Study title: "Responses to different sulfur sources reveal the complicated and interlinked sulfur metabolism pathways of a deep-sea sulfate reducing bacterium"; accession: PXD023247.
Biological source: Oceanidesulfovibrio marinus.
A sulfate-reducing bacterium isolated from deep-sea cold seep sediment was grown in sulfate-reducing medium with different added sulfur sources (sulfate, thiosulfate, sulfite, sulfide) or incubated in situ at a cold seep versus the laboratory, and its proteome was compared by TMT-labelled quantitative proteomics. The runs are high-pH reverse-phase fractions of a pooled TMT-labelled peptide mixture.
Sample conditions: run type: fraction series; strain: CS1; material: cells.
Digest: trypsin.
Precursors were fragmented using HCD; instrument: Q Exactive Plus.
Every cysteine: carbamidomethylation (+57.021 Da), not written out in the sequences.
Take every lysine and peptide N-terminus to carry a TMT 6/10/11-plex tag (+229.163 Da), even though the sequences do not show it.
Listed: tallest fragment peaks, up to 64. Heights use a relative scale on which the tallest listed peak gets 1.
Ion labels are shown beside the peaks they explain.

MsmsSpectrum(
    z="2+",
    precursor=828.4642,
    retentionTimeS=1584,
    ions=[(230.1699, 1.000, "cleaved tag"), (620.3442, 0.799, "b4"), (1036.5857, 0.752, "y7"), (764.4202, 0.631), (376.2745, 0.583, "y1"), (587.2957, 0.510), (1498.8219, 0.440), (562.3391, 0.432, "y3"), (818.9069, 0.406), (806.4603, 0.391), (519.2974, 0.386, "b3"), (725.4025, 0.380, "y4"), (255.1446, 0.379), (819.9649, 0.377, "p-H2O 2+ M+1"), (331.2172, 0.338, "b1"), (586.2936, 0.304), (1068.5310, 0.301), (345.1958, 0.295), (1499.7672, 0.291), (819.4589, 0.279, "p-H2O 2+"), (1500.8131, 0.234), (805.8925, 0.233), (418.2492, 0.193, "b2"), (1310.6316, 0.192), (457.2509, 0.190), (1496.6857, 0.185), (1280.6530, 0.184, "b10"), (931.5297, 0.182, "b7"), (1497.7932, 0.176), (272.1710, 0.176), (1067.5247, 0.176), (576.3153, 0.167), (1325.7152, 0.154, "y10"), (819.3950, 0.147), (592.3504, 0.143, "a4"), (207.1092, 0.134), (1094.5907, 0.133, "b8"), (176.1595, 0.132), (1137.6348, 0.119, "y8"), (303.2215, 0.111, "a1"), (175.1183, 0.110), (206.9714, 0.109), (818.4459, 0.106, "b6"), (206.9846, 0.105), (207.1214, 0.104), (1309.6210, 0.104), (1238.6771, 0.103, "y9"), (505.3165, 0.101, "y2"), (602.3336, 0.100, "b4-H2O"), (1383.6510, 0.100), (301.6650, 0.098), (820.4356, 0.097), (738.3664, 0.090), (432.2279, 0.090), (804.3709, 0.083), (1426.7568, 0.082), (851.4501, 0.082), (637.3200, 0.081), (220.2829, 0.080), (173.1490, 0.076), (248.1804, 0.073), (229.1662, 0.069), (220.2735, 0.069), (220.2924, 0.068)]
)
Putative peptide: TSTTPTIYGEK
Conf.: firm
PTMs: only the fixed ones | Chemical formula: C68[13C]8H124N14[15N]2O24 | Calculated monoisotopic mass: 1654.9183 Da | Matched intensity: 47% | Backbone bonds with an ion: 9 of 10 | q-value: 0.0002 | Protein match: General secretion pathway protein GspE (DQK91_08705, A0A6P1ZHJ6) | Organism: Oceanidesulfovibrio marinus | Measured neutral mass: 1654.914 Da | Order not fixed by the main ion series: P5-T6